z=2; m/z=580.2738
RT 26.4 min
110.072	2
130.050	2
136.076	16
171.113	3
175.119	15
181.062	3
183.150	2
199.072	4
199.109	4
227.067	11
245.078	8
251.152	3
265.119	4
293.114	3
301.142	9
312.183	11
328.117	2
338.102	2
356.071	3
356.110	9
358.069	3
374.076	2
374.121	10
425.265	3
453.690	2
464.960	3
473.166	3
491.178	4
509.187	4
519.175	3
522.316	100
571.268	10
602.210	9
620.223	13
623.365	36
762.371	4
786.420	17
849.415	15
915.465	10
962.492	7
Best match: EDEYTPLHR
Assignment confidence: confident
PTMs: none; Molecular formula: C50H74N14O18; Share of listed intensity explained: 79%; Protein's organism: Homo sapiens; Precursor neutral mass: 1158.533 Da; Order taken from the database: E1-D2
Marked peaks:
m/z 110.072: imm. H
m/z 136.076: imm. Y
m/z 171.113: internal TP-CO
m/z 175.119: y1
m/z 199.109: internal TP
m/z 227.067: b2-H2O
m/z 245.078: b2
m/z 251.152: internal LH
m/z 265.119: internal YT
m/z 293.114: internal EY
m/z 312.183: y2
m/z 356.110: b3-H2O
m/z 374.121: b3
m/z 425.265: y3
m/z 509.187: internal DEYT
m/z 519.175: b4-H2O
m/z 522.316: y4
m/z 571.268: precursor-H2O²⁺
m/z 620.223: b5-H2O
m/z 623.365: y5
m/z 786.420: y6
m/z 915.465: y7

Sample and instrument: Sampled organism(s): Homo sapiens. Ions fragmented via HCD.